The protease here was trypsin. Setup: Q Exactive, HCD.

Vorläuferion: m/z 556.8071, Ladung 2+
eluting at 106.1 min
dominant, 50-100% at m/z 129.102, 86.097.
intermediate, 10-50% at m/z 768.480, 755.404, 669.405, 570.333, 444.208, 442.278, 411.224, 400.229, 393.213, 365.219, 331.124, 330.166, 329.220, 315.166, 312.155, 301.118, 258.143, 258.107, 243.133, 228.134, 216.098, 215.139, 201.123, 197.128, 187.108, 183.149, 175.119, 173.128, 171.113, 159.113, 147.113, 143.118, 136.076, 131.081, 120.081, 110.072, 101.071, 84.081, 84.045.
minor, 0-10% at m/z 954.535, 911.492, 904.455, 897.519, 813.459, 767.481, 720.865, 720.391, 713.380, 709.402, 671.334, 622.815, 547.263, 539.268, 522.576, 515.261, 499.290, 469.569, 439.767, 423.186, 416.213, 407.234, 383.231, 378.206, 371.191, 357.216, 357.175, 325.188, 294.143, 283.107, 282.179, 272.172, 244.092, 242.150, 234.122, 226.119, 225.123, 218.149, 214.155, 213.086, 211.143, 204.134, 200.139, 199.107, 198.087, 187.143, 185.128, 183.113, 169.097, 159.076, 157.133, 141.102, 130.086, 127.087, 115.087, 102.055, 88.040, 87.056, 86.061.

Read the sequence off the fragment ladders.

Precursor m/z = 556.8071, charge = 2+, neutral mass = 1111.600 Da.

The y ladder begins at 19.018 (water plus a proton) and is read from the C-terminus:
y1 175.119: +156.101 = R
y2 272.172: +97.053 = P
y4 442.278: +170.106 = maybe A + V, or G + L/I; order not shown
y5 570.333: +128.055 = Q
y6 669.405: +99.072 = V
y8 897.519: +228.114 = maybe D + L/I, or E + V; order not shown
y9 954.535: +57.016 = G
Interval from the last y ion to the full peptide (MH+): 158.07 = T with the terminal +57.02

The b ions, taken from the N-terminus, build up from a proton (1.007):
b1 159.076: +158.069 = T with the terminal +57.02
b2 216.098: +57.022 = G
b3 331.124: +115.026 = D
b4 444.208: +113.084 = L/I
b6 671.334: +227.126 = maybe A + R, or L/I + N, or Q + V; order not shown

What the steps support is [Carbamidomethyl]-TGDLVQ[170.106 Da]PR; they leave the rest open. Mass does not tell L from I, so L stands for either.

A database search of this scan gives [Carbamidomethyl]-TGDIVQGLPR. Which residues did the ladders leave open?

170.106 = GL (calculated 170.106)
The whole peptide comes to 1111.599 Da, against 1111.600 measured.

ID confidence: 85%
Annotation: imm. Q-NH3 84.05; imm. L/I 86.10; imm. D 88.04; imm. Q 101.07; a1 131.08; b1 159.08; y1 175.12; b2-H2O 198.09; b2 216.10; y2 272.17; b3 331.12; y7-NH3++ 383.23; a4 416.21; y4 442.28; b4 444.21; y5 570.33; y6 669.41; b6 671.33; y8 897.52; y9 954.54